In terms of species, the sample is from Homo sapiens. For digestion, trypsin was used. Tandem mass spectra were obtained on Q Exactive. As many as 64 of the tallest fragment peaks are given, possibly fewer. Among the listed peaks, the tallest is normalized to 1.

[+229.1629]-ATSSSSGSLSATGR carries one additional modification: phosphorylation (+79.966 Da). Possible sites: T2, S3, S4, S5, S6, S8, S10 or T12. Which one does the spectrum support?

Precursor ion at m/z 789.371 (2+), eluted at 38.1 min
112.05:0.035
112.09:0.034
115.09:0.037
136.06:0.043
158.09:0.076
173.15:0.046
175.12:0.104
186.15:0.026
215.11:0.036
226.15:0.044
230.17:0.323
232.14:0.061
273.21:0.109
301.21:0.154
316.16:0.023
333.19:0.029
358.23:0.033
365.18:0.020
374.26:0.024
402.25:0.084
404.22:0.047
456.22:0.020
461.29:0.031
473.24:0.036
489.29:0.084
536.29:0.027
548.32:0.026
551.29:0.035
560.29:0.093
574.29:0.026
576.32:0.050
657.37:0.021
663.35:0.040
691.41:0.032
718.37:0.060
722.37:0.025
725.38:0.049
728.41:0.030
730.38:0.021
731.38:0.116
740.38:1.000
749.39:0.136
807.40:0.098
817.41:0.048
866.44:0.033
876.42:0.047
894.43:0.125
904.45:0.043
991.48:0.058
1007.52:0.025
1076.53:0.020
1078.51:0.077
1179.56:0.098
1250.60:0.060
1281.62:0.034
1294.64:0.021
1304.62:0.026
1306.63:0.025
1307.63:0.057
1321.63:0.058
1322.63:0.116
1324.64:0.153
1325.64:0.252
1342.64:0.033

The ion evidence from b8 at 894.43 and b9 at 1007.52 matches a modified S10 and not a modification on S8. A fit to y3 at 333.19 and y4 at 404.22 is obtained with S10 and not with T12. b7 at 807.40, b8 at 894.43 and b9 at 1007.52 will fit S10 but will not fit S6. The residue carrying it is S10: [+229.1629]-ATSSSSGSLS[+79.9663]ATGR.

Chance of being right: 0.99
Peak assignments:
740.38  prec-H3PO4^2
230.17  whole tag
301.21  b1
894.43  b8
273.21  a1
175.12  y1
1179.56  y13-H3PO4
807.40  b7
402.25  b2
489.29  b3
1078.51  y12-H3PO4
158.09  y1-NH3
232.14  y2
991.48  y11-H3PO4
576.32  b4
817.41  y9-H3PO4
876.42  b8-H2O
404.22  y4
904.45  y10-H3PO4
663.35  b5
215.11  y2-NH3
473.24  y5-H3PO4
112.09  imm. R-NH3
866.44  a8
461.29  a3
333.19  y3
548.32  a4
1007.52  b9
374.26  a2
316.16  y3-NH3
730.38  y8-H3PO4
1076.53  b10-H3PO4